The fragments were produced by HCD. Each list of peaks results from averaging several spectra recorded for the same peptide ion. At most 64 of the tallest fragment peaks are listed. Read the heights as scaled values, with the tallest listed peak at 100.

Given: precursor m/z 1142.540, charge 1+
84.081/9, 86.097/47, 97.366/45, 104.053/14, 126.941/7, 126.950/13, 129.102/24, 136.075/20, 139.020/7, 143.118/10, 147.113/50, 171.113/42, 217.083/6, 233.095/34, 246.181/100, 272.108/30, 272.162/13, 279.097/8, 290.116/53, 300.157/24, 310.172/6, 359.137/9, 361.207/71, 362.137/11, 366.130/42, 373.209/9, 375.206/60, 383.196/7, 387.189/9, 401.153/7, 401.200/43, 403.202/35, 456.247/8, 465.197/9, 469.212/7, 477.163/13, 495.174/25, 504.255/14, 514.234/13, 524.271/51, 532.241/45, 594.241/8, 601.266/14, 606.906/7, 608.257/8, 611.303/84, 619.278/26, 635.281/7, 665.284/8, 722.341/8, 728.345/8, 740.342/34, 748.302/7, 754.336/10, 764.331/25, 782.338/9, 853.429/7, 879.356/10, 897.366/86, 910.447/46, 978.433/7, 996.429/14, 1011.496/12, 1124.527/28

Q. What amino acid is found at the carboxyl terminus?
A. Lysine, written K.

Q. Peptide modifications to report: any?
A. None to report.

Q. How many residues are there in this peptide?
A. Peptide length = 10 residues.

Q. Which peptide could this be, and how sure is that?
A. MTGLESYDVK (secure, 99%)

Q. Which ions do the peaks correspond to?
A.
246.181 y2
897.366 b8
611.303 y5
361.207 y3
375.206 a4
290.116 b3
524.271 y4
147.113 y1
86.097 Imm-L/I
910.447 y8
532.241 b5
401.200 TGLE internal
171.113 GL internal
366.130 SYD internal
403.202 b4
740.342 y6
233.095 b2
1124.527 precursor-H2O
619.278 b6
764.331 b7-H2O
495.174 ESYD internal
300.157 GLE internal
129.102 y1-H2O
136.075 Imm-Y
104.053 Imm-M
504.255 a5
996.429 b9
601.266 b6-H2O
272.162 TGL internal
514.234 b5-H2O
1011.496 y9
879.356 b8-H2O
754.336 a7
143.118 GL-CO internal
84.081 Imm-K-NH3
387.189 GLES internal
465.197 SYDV internal
782.338 b7
279.097 YD internal
722.341 y6-H2O
853.429 y7
217.083 ES internal

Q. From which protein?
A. Protein GnsA (gnsA, P0AC92), residues 44 to 53 (other genes whose proteins hold it: 1).

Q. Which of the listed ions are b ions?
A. b2, b3, b4, b5, b6, b7, b8 and b9.

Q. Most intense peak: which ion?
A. You are looking at y2 at m/z 246.181, which corresponds to the last 2 residues (VK), charge 1+.

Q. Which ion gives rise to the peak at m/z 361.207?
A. m/z 361.207 corresponds to y3, i.e. the last 3 residues (DVK), charge 1+.